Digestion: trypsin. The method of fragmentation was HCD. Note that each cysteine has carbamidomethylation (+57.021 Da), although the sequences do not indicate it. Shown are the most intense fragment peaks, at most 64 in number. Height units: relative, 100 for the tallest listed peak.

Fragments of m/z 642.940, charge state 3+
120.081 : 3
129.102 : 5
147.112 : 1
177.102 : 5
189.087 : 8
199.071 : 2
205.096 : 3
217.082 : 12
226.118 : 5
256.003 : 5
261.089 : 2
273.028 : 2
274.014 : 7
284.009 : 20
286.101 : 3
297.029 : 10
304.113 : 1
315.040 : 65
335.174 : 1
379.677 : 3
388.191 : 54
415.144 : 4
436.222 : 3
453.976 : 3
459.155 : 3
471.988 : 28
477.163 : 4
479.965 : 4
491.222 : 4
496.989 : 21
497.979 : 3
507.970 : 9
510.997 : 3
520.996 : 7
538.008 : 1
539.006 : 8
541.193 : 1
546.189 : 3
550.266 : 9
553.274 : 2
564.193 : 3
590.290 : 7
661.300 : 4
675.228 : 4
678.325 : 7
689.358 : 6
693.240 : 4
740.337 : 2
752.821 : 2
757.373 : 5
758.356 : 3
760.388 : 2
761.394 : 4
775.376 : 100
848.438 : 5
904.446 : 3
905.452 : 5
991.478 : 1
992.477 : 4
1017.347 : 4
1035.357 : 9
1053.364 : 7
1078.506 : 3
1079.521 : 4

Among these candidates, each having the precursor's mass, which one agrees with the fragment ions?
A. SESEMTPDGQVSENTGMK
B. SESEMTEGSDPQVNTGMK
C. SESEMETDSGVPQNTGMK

C
Ion types: b and y; matched: 7 for A, 8 for B and 12 for C.

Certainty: 0.99
Peaks accounted for: 129.102 [y1-H2O]; 147.112 [y1]; 189.087 [a2]; 199.071 [b2-H2O]; 217.082 [b2]; 226.118 [int(PQ)]; 261.089 [int(EM)]; 286.101 [b3-H2O]; 304.113 [b3]; 335.174 [y3]; 379.677 [y7-NH3++]; 388.191 [y7++]; 415.144 [b4-H2O]; 436.222 [y4]; 477.163 [int(ESEM)]; 546.189 [b5-H2O]; 550.266 [y5]; 564.193 [b5]; 661.300 [y6-NH3]; 675.228 [b6-H2O]; 678.325 [y6]; 693.240 [b6]; 757.373 [y7-H2O]; 758.356 [y7-NH3]; 775.376 [y7]; 1035.357 [b10-H2O]; 1053.364 [b10]